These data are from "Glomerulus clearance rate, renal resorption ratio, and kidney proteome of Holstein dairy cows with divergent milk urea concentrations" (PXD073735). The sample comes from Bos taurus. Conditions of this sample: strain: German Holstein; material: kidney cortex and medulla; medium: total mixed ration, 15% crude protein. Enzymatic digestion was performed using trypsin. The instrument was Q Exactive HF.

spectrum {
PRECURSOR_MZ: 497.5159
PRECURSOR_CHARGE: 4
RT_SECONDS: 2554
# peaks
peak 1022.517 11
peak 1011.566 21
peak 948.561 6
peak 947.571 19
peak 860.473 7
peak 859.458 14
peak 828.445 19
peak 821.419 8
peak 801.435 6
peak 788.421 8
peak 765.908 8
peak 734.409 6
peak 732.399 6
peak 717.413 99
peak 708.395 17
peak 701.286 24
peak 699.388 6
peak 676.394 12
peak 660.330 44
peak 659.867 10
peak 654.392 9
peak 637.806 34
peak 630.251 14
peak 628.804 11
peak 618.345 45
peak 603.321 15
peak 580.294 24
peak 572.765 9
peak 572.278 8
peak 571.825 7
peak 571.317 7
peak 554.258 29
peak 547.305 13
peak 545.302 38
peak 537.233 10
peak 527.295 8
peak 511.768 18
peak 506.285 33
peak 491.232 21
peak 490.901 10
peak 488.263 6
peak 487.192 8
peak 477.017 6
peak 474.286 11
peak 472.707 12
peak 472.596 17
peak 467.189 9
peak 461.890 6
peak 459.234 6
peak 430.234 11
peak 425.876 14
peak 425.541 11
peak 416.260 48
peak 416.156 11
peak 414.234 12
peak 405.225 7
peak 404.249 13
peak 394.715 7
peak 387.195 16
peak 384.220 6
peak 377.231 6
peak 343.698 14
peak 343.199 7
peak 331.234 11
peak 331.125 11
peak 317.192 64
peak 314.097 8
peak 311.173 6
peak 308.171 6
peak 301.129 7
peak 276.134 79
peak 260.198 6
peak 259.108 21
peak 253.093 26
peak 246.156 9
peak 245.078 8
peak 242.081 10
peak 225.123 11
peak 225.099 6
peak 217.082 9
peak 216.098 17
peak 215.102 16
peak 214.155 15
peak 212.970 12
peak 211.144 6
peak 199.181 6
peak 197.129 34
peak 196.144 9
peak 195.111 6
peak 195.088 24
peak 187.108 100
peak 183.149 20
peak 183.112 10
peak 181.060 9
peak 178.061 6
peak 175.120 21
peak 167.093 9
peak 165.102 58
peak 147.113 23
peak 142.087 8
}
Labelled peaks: [(506.285, "y9++"), (554.258, "b5-H2O+"), (147.113, "y1+"), (1011.566, "y9+"), (947.571, "y9-CH4SO+"), (708.395, "y13++"), (472.596, "y13+++"), (214.155, "a2+"), (603.321, "y11++"), (404.249, "y4+"), (676.394, "y13-CH4SO++"), (474.286, "y9-CH4SO++"), (225.123, "b2-NH3+"), (659.867, "y12++"), (654.392, "y6+"), (765.908, "y14++"), (821.419, "b8-H2O+"), (699.388, "y13-H2O++"), (311.173, "b3-H2O+"), (260.198, "y2+"), (801.435, "y7+")]
ID: QLSQDPIGHPIM[Oxidation]HLSGIK
Conf.: almost certain
Other contenders: none in contention
Mass error: -0.6 ppm
Explained intensity: 18%
Bond coverage: 10 of 17
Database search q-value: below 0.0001
Protein match: Aldehyde oxidase 1 (AOX1, P48034)
Species: Bos taurus
Measured neutral mass: 1986.034 Da
Residues the ladder does not order: Q1-Q4, G8-H9, P10-I11, H13-L14, S15-G16